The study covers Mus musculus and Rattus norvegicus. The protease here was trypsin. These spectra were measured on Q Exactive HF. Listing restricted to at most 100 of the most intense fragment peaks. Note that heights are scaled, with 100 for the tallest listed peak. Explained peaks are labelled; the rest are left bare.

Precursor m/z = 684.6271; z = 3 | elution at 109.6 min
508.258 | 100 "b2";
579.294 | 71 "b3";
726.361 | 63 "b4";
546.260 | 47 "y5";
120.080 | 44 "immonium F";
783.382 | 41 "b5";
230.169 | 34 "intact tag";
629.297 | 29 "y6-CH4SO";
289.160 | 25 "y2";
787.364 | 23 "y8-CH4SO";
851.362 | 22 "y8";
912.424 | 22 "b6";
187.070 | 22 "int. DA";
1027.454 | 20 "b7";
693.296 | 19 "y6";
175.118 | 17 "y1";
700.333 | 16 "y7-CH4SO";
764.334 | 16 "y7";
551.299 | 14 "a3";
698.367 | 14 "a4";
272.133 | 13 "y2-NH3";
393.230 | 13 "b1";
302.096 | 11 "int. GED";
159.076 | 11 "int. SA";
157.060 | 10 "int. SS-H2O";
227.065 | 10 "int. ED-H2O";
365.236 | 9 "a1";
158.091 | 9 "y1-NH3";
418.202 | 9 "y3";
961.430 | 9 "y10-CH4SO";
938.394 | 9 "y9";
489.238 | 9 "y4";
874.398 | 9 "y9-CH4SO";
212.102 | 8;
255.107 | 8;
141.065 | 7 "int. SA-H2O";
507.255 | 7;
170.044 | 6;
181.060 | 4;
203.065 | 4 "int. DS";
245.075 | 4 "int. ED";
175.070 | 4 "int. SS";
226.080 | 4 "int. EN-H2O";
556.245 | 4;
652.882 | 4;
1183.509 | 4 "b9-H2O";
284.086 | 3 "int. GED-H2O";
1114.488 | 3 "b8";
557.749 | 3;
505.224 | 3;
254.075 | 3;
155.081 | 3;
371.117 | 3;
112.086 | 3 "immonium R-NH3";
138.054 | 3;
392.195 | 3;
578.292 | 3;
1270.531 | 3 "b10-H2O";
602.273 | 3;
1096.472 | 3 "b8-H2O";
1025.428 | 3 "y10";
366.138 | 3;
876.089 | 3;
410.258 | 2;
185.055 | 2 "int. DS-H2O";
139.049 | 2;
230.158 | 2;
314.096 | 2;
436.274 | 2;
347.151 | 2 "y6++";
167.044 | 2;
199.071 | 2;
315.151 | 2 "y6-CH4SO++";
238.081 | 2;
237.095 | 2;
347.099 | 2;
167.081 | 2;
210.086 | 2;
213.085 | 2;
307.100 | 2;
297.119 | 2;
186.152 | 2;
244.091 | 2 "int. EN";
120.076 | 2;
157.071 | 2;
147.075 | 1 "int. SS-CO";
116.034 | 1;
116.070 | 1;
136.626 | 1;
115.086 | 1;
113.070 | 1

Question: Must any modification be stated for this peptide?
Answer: The answer is yes: a TMT 6/10/11-plex tag on the N-terminus and oxidation on M12.

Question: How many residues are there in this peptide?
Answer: 17 residues long.

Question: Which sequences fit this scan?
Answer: (tmt)-YDAFGEDSSSAM(ox)GAENR, very strong, 99%

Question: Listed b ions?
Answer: b1, b2, b3, b4, b5, b6, b7 and b8.